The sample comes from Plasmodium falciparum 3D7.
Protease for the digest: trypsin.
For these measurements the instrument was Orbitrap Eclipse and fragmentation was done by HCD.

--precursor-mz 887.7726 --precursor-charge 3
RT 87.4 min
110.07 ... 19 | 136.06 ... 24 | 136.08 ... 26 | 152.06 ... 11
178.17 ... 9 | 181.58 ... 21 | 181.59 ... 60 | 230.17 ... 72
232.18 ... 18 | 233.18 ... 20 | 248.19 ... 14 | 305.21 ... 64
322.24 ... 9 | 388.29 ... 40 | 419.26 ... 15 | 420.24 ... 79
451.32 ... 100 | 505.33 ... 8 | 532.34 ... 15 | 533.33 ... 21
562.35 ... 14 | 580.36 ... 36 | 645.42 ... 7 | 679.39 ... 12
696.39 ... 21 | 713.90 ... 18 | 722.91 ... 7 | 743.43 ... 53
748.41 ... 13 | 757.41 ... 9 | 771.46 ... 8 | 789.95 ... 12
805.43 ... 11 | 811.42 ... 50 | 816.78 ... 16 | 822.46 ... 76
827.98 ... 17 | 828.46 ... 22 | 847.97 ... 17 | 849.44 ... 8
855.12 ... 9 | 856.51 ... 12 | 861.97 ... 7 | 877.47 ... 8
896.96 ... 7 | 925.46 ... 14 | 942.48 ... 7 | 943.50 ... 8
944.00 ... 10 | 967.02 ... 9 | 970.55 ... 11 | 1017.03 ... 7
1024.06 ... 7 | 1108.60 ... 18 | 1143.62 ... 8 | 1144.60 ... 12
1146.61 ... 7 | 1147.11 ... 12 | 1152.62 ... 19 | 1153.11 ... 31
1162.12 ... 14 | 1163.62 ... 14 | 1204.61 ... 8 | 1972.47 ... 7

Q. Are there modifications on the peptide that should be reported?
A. Yes. What should be reported: a TMTpro tag on the N-terminus, a TMTpro tag on K6, phosphorylation on S7, phosphorylation on S8 and a TMTpro tag on K13.

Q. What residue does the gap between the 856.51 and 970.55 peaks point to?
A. Subtraction gives 114.04, which matches the residue mass of asparagine (N) (114.04).

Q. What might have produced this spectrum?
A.
  (tmtpro)-DIYDNK(tmtpro)S(ph)S(ph)NIYEK(tmtpro) (99%)

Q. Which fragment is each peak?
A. 136.08 = imm Y, 305.21 = tag ion, 420.24 = b_1, 451.32 = y_1, 505.33 = a_2, 533.33 = b_2, 562.35 = y_2-H2O, 580.36 = y_2, 679.39 = b_6++, 696.39 = b_3, 713.90 = b_7-H3PO4++, 743.43 = y_3, 811.42 = b_4, 855.12 = precursor-H3PO4+++, 856.51 = y_4, 925.46 = b_5, 970.55 = y_5

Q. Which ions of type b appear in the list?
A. b1, b2, b3, b4, b5 and b6.

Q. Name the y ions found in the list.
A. y1, y2, y3, y4 and y5.

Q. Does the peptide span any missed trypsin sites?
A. Yes; the enzyme missed 1, after K6.

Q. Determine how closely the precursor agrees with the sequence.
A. The theoretical value, m/z 887.7725, yields a relative error of +0.1 ppm.